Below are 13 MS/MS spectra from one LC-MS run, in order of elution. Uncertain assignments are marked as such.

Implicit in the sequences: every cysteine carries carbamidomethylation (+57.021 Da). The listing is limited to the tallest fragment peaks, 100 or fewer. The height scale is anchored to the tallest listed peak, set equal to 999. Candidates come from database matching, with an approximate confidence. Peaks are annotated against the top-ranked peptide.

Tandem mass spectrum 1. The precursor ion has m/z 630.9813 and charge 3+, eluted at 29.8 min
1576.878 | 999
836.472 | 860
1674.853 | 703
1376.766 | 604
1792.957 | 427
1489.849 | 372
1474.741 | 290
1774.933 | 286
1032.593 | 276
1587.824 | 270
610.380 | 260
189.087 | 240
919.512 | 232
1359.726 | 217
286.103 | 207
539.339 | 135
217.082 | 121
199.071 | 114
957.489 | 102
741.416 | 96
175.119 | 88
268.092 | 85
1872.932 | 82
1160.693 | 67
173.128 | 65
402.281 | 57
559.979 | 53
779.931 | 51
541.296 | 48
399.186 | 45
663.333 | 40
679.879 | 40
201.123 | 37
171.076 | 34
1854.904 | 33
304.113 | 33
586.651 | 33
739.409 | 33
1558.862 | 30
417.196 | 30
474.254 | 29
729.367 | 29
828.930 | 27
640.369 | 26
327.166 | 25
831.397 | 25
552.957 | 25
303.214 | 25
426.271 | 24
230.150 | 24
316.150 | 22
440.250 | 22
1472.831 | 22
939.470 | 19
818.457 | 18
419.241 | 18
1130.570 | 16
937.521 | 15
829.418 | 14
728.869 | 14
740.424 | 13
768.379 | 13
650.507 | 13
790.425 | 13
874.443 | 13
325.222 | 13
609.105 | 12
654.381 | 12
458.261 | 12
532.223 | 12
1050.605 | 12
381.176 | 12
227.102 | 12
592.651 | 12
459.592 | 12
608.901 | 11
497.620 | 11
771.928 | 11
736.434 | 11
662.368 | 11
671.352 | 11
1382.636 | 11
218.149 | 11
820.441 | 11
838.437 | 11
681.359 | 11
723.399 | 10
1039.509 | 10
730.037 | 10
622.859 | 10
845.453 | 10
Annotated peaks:
y1 +R: 175.12
y2 +K: 303.21
y3 +V: 402.28
y4 +H: 539.34
y5 +A: 610.38
y7 +PE: 836.47
y9 +LT[Phospho]: 1130.57
y11 +TK: 1359.73
y12 +D: 1474.74
y13 +L: 1587.82
y14 +S: 1674.85
b2 +DT: 217.08
b3 +S: 304.11
b4 +L: 417.20
b5 +D: 532.22
b8 +TKL: 874.44
y7-H2O: 818.46
y8-H3PO4: 919.51
y9-H3PO4: 1032.59
y10-H3PO4: 1160.69
y11-H2O++: 671.35
y12-H3PO4: 1376.77
y12-H2O++: 728.87
y12-NH3++: 729.37
y13-H3PO4: 1489.85
y14-H3PO4: 1576.88
y14-H2O++: 828.93
y14-NH3++: 829.42
b2-H2O: 199.07
b3-H2O: 286.10
b4-H2O: 399.19
b9-H3PO4: 957.49
a2: 189.09
int. SL-CO: 173.13
int. SL: 201.12
int. PE: 227.10
int. TK: 230.15
int. SLD: 316.15
int. LDTK: 458.26
Likeliest peptide: DTSLDTKLT[Phospho]PEAHVKR
Certainty: 98%
Chemical formula: C77H132N23O30P

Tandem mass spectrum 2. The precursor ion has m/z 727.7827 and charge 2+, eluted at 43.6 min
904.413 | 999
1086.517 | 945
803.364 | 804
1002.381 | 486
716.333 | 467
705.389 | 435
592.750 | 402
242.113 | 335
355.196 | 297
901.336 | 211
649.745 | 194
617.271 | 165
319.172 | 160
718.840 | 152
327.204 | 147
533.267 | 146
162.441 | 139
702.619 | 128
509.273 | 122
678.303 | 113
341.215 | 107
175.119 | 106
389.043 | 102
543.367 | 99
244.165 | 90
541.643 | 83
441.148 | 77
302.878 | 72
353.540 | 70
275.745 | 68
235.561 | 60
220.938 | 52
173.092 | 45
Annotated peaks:
y1 +R: 175.12
y3 +GS: 319.17
y5 +VD: 533.27
y9: 901.34
y10 +T: 1002.38
b2 +TA: 173.09
y8-H3PO4: 716.33
y9-H3PO4: 803.36
y10-H3PO4: 904.41
y12-H3PO4++: 592.75
b3-H3PO4: 242.11
b4-H3PO4: 355.20
Likeliest peptide: TAS[Phospho]LTSGGS[Phospho]VDGSR
Certainty: 95%
Chemical formula: C50H89N17O29P2

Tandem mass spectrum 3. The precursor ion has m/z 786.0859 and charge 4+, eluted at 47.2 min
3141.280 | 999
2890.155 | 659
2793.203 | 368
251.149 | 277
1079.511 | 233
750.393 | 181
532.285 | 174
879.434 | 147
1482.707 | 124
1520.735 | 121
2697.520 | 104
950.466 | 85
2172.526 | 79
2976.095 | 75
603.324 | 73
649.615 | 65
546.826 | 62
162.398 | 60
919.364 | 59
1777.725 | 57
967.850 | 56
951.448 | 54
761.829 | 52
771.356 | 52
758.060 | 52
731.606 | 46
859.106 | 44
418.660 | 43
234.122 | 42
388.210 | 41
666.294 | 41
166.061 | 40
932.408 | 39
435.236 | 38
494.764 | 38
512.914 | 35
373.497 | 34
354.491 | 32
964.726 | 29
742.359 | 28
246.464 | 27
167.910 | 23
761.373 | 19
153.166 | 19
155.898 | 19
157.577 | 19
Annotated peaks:
y3 +YPR: 435.24
y4 +P: 532.29
y5 +A: 603.32
y6 +F: 750.39
y7 +E: 879.43
y8 +A: 950.47
y9 +E: 1079.51
y13: 1520.74
b2 +LH: 251.15
b3 +H: 388.21
b5 +YD: 666.29
b7 +ER: 951.45
b16++: 967.85
y24-H3PO4: 2793.20
Likeliest peptide: LHHYDERS[Phospho]DGESDSPEKEAEFAPYPR
Certainty: 35%
Lower-ranked matches: LHHYDERSDGES[Phospho]DSPEKEAEFAPYPR, 30%; LHHYDERSDGESDS[Phospho]PEKEAEFAPYPR, 30%
Too few site-determining ions to place the modification firmly.

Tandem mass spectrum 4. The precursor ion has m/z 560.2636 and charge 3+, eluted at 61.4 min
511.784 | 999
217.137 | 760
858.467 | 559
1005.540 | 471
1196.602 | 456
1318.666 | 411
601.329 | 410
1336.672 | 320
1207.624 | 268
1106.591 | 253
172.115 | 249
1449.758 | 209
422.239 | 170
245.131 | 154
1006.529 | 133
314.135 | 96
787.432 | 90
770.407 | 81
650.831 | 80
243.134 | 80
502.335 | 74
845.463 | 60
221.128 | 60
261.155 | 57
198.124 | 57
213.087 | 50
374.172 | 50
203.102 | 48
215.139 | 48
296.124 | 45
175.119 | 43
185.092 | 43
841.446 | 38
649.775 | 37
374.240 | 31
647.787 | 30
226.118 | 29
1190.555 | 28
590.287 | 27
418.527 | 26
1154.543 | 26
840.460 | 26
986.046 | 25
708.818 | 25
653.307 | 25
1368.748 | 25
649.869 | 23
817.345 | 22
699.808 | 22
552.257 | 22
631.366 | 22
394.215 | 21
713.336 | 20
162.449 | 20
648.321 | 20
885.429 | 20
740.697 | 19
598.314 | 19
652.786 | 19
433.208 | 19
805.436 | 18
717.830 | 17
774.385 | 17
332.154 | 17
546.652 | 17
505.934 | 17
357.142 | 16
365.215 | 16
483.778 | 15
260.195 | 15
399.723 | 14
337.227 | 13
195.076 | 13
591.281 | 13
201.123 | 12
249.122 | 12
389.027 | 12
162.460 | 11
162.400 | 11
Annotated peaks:
y2 +NK: 261.16
y3 +L: 374.24
y4 +K: 502.34
y9++: 552.26
y11++ +TT: 653.31
y12++ +E: 717.83
b2 +ML: 245.13
b3 +E: 374.17
y7-H3PO4: 787.43
y7-H3PO4++: 394.22
y8-H3PO4: 858.47
y9-H3PO4: 1005.54
y10-H3PO4: 1106.59
y11-H3PO4: 1207.62
y12-H3PO4: 1336.67
y12-H2O++: 708.82
y13-H3PO4: 1449.76
a2: 217.14
int. TT-H2O: 185.09
int. TT: 203.10
int. LE-CO: 215.14
int. TF-CO: 221.13
int. LE: 243.13
int. TF: 249.12
Likeliest peptide: MLETTFAS[Phospho]SEKLNK
Certainty: 60%
Lower-ranked matches: MLETTFASS[Phospho]EKLNK, 35%
Too few site-determining ions to place the modification firmly.

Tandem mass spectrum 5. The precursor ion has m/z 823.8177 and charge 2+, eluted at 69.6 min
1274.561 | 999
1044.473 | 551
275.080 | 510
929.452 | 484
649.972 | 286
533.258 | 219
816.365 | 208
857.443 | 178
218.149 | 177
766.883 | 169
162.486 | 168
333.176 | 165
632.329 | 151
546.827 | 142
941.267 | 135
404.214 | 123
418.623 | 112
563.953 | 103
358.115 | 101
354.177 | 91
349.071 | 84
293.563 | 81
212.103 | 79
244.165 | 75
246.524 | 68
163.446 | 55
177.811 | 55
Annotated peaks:
y2 +AK: 218.15
y3 +D: 333.18
y4 +A: 404.21
y5 +E: 533.26
y6 +V: 632.33
b2 +NC: 275.08
y8-H3PO4: 816.37
y9-H3PO4: 929.45
y10-H3PO4: 1044.47
y12-H3PO4: 1274.56
b3-H2O: 358.12
Likeliest peptide: NCTEDLS[Phospho]DVEADAK
Certainty: 99%
Chemical formula: C61H100N17O32PS

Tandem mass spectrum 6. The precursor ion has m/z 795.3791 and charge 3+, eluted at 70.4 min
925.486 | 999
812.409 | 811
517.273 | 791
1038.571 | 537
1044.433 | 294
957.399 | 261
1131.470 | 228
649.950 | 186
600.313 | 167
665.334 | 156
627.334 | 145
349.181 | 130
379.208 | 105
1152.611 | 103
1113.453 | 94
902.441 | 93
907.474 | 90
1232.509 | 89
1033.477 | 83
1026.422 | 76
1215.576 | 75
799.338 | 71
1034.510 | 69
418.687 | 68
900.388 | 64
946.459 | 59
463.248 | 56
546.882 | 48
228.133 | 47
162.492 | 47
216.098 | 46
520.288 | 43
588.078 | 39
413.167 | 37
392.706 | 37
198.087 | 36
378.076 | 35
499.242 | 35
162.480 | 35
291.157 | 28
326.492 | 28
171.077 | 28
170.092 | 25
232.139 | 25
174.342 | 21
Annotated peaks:
y3 +SSR: 349.18
y5 +PA: 517.27
y7 +TT[Phospho]: 799.34
y8 +T: 900.39
y9 +G: 957.40
y10 +S: 1044.43
y11 +S: 1131.47
y12 +T: 1232.51
b4: 379.21
b7 +TAN: 665.33
b8 +F: 812.41
b9 +L: 925.49
b9++: 463.25
b10 +L: 1038.57
b11 +N: 1152.61
b12++ +T: 627.33
y6-H3PO4: 600.31
y10-H3PO4: 946.46
y10-H2O: 1026.42
y11-H3PO4: 1033.48
y11-H2O: 1113.45
b9-H2O: 907.47
int. NT-H2O: 198.09
int. NT: 216.10
int. LN: 228.13
Likeliest peptide: VAAHTANFLLNTSSGTTT[Phospho]PASSR
Certainty: 95%
Chemical formula: C97H159N30O38P

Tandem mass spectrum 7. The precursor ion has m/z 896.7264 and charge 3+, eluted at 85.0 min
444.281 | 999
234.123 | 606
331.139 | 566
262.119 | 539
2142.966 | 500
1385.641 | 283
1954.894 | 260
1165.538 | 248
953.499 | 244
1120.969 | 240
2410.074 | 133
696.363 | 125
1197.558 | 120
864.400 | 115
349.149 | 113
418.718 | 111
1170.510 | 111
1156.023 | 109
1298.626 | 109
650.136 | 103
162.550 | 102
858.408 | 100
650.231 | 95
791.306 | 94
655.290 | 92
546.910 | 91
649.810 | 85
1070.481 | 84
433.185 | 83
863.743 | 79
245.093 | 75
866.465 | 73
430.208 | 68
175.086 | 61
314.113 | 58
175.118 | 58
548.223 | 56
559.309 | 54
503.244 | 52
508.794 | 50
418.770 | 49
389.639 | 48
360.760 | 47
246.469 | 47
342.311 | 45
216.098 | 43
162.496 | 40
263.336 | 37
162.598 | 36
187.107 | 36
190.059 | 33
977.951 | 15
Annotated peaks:
y4: 444.28
y5 +D: 559.31
y6 +H: 696.36
y8 +GI: 866.47
y9 +S: 953.50
y11 +ED: 1197.56
y12 +T: 1298.63
y12++: 649.81
y13 +S: 1385.64
y21++: 1120.97
y22++ +V: 1170.51
b2 +NF: 262.12
b3 +S: 349.15
y19-H3PO4: 1954.89
y19-H3PO4++: 977.95
y21-H3PO4: 2142.97
b2-NH3: 245.09
b3-H2O: 331.14
b4-H2O: 430.21
a2: 234.12
int. SV: 187.11
Likeliest peptide: NFSVTSGQS[Phospho]DSLSTEDSGIHDPSLK
Certainty: 50%
Lower-ranked matches: NFSVTSGQSDS[Phospho]LSTEDSGIHDPSLK, 40%; NFSVTS[Phospho]GQSDSLSTEDSGIHDPSLK, 5%
Too few site-determining ions to place the modification firmly.

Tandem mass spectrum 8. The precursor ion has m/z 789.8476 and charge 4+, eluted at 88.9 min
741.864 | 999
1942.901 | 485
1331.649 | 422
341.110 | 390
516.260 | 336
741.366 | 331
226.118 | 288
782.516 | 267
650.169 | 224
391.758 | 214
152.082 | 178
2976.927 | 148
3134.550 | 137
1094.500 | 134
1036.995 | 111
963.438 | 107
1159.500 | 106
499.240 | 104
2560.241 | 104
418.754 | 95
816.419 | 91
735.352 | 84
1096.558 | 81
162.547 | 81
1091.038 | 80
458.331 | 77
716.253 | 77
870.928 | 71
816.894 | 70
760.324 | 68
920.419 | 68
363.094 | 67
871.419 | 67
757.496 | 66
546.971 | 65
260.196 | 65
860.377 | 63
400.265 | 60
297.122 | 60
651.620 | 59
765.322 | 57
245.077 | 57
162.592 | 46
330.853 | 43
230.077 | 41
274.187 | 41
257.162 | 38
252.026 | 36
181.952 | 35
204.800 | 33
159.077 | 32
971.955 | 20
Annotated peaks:
y2 +LK: 260.20
y4 +VV: 458.33
y7 +PQV: 782.52
y7++: 391.76
y17++: 963.44
b2 +KQ: 257.16
b4 +QM: 516.26
b6 +PQ: 741.37
y16-H3PO4++: 870.93
y18-H3PO4: 1942.90
y18-H3PO4++: 971.96
y21-H3PO4++: 1159.50
b4-NH3: 499.24
int. PQMDED: 716.25
Likeliest peptide: KQQMPQMDEDSGGS[Phospho]DREDEMPQVVVLK
Certainty: 80%
Lower-ranked matches: KQQMPQMDEDS[Phospho]GGSDREDEMPQVVVLK, 10%
Too few site-determining ions to place the modification firmly.

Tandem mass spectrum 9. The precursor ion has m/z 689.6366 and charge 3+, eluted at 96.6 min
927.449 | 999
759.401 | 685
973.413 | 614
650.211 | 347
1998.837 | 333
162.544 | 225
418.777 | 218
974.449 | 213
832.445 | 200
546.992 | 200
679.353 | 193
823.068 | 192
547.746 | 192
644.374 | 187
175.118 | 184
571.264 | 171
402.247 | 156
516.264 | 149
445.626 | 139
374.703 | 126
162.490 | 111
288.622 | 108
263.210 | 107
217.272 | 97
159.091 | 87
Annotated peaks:
y1 +R: 175.12
y3 +VQ: 402.25
y5 +EL: 644.37
y6 +D: 759.40
y9++ +PS[Phospho]A: 547.75
b5: 571.26
b8 +WTD: 973.41
imm W: 159.09
Likeliest peptide: TANHFWTDPS[Phospho]ADELVQR
Certainty: 90%
Chemical formula: C87H128N25O32P

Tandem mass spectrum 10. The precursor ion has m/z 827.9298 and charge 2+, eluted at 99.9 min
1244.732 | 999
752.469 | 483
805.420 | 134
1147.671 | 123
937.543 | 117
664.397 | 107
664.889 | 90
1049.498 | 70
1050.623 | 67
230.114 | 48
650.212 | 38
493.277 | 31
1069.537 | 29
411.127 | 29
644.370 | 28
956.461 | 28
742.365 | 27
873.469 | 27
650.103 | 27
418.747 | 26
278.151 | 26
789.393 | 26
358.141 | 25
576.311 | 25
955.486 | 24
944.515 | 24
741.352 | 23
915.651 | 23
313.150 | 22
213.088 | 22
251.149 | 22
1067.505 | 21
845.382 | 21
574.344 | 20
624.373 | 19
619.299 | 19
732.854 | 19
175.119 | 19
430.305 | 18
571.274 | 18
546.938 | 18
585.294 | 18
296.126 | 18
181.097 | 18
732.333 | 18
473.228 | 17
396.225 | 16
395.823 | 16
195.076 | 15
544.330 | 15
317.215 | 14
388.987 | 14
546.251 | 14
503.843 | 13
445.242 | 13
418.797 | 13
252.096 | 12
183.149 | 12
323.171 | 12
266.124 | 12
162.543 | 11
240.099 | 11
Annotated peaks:
y3 +GLK: 317.22
y4 +L: 430.31
y7 +PPQ: 752.47
y9 +GQ: 937.54
y10 +L: 1050.62
y11 +P: 1147.67
y11++: 574.34
y12 +P: 1244.73
b2 +TQ: 230.11
b3 +T[Phospho]: 411.13
y13-H3PO4++: 664.40
b2-NH3: 213.09
b3-H3PO4: 313.15
b8-H3PO4: 805.42
int. QPP: 323.17
int. PLGQ: 396.23
int. PPLGQ: 493.28
Likeliest peptide: TQT[Phospho]PPLGQPPQLGLK
Certainty: 99%
Chemical formula: C71H120N19O24P

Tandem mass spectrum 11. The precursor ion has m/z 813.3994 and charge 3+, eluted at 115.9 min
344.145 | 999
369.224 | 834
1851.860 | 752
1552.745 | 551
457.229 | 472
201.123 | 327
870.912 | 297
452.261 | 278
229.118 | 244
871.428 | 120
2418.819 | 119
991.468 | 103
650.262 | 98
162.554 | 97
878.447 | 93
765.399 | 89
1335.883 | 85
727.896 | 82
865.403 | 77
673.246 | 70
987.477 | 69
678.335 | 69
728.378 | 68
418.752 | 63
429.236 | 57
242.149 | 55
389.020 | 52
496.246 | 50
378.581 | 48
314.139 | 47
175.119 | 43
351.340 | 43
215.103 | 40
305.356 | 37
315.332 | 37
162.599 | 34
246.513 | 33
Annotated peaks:
y1 +R: 175.12
y3 +PP: 369.22
y5 +KT[Phospho]: 678.34
y7 +SL: 878.45
y13: 1552.75
y15++ +ST: 870.91
b2 +DL: 229.12
b3 +D: 344.15
b4 +L: 457.23
y4-H3PO4: 452.26
y13-H3PO4++: 727.90
y16-NH3: 1851.86
a2: 201.12
a4: 429.24
int. IQ: 242.15
Likeliest peptide: DLDLIQSTPM[Oxidation]ESTLSLKT[Phospho]PPR
Certainty: 98%
Chemical formula: C101H173N26O39PS

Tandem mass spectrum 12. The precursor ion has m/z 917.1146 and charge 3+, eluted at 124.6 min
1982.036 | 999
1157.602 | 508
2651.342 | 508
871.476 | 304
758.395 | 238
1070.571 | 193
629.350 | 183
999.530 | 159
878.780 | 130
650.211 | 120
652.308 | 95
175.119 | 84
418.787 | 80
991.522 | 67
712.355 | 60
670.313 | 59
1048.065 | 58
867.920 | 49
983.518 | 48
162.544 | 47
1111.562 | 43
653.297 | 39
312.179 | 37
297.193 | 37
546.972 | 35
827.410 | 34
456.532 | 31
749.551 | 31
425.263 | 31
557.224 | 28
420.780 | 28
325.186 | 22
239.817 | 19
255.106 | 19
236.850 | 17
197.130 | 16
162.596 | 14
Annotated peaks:
y1 +R: 175.12
y2 +H: 312.18
y3 +L: 425.26
y5 +GF: 629.35
y6 +E: 758.40
y7 +L: 871.48
y8 +Q: 999.53
y9 +A: 1070.57
y10 +S: 1157.60
y18: 1982.04
y18++: 991.52
y19++ +L: 1048.07
b3-H2O: 255.11
b6-H3PO4: 557.22
b7-H3PO4: 670.31
int. PAK: 297.19
Likeliest peptide: GSQS[Phospho]NTLPAKGQETLSAQLEGFLHR
Certainty: 45%
Lower-ranked matches: GS[Phospho]QSNTLPAKGQETLSAQLEGFLHR, 35%; GSQSNT[Phospho]LPAKGQETLSAQLEGFLHR, 10%
Too few site-determining ions to place the modification firmly.

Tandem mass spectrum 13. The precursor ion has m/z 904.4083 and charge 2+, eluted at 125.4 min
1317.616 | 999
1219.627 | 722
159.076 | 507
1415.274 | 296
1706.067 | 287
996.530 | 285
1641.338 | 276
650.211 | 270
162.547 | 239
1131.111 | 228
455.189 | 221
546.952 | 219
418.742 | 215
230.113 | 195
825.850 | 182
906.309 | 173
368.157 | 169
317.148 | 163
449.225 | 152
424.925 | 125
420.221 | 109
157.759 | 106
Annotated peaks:
y4: 449.23
y9: 996.53
y12 +PGS[Phospho]: 1317.62
b2 +SA: 159.08
b3 +A: 230.11
b4 +S: 317.15
y12-H3PO4: 1219.63
Likeliest peptide: SAASSSPGS[Phospho]PLHSLETSL
Certainty: 85%
Chemical formula: C72H119N20O32P

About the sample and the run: Source organism: Carassius carassius. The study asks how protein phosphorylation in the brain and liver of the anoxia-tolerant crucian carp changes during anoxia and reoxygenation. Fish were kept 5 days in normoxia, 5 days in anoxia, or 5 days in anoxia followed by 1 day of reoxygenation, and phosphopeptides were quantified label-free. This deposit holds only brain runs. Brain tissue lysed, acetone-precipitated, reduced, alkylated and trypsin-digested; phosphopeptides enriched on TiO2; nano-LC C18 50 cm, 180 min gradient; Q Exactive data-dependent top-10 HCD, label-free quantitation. Digestion: trypsin. Acquisition instrument: Q Exactive.